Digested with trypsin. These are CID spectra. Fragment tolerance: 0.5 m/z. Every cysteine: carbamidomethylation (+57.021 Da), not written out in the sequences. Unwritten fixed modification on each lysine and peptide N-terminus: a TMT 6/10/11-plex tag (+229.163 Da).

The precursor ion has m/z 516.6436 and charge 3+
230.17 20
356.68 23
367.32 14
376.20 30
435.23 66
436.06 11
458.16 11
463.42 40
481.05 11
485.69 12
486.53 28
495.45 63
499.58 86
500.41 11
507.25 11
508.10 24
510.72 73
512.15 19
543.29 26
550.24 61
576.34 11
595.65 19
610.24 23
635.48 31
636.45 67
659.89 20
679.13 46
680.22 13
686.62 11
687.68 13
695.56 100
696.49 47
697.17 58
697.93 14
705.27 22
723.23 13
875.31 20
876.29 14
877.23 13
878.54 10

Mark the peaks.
{"376.20": "y1", "463.42": "y2", "550.24": "y3", "679.13": "y4", "435.23": "b5++", "543.29": "b7++", "610.24": "b3-NH3", "499.58": "b6++ or b2", "510.72": "precursor-H2O+++", "680.22": "y4 M+1"}

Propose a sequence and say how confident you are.
RLQIEESSK (prob. 98%)

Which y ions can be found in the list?
y1, y2, y3 and y4.

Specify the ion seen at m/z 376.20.
The signal at m/z 376.20 corresponds to y1, namely the last residue (K), charge 1+.

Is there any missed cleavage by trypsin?
1 left uncut: after R1.